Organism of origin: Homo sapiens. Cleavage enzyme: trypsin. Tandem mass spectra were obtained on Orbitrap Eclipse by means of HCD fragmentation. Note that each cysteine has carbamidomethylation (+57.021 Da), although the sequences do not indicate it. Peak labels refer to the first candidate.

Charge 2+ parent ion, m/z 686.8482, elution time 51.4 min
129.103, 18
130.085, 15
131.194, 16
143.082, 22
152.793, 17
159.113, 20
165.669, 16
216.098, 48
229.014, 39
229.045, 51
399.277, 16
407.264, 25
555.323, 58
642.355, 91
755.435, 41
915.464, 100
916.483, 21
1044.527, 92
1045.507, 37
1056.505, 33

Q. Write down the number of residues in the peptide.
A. The peptide is 13 residues long.

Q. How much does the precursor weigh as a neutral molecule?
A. Applying (m/z − 1.00728) × 2 yields 1371.682 Da.

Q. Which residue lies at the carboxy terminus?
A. The residue is arginine (R).

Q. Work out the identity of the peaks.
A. 555.32 y5; 642.36 y6; 755.44 y7; 915.46 y8; 1044.53 y9; 143.08 b2

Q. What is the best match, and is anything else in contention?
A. AASVECISPVSPR (confidence 0.99)

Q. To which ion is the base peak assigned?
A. The ion y8 gives the peak at m/z 915.464; it corresponds to the last 8 residues (CISPVSPR), charge 1+.

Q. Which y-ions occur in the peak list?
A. y5, y6, y7, y8 and y9.

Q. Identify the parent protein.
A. SHC-transforming protein 3 (SHC3, Q92529), residues 472 to 484.